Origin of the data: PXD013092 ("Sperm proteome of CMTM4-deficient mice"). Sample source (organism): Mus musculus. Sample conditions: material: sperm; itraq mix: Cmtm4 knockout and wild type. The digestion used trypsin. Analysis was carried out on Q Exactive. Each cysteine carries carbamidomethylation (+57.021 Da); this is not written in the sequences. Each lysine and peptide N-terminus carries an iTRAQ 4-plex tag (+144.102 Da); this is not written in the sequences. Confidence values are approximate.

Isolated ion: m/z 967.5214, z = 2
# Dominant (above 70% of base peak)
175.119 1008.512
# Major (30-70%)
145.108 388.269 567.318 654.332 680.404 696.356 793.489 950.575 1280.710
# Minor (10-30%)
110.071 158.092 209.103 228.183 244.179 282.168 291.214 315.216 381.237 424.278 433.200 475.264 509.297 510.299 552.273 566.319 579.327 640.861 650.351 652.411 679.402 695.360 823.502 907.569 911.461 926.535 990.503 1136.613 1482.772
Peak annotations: 175.119: y1 | 579.327: y5 | 911.461: y9 | 1008.512: y10 | 1280.710: y11 | 640.861: y11^2 | 1482.772: y13 | 244.179: b1 | 315.216: b2 | 654.332: b5 | 926.535: b6 | 158.092: y1-NH3 | 990.503: y10-H2O | 424.278: a3 | 209.103: int(AH) | 475.264: int(SDK) | 110.071: imm(H) | 145.108: intact tag
Interpretation: VAHSDKPGSTSAVSFR - 99%
Modified residues: only the fixed ones
Theoretical neutral mass: 1933.0261 Da
Precursor mass error: +1.1 ppm
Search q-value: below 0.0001
Taxon: Mus musculus
Residues whose order the peaks leave open: S4-D5, G8-S11, A12-F15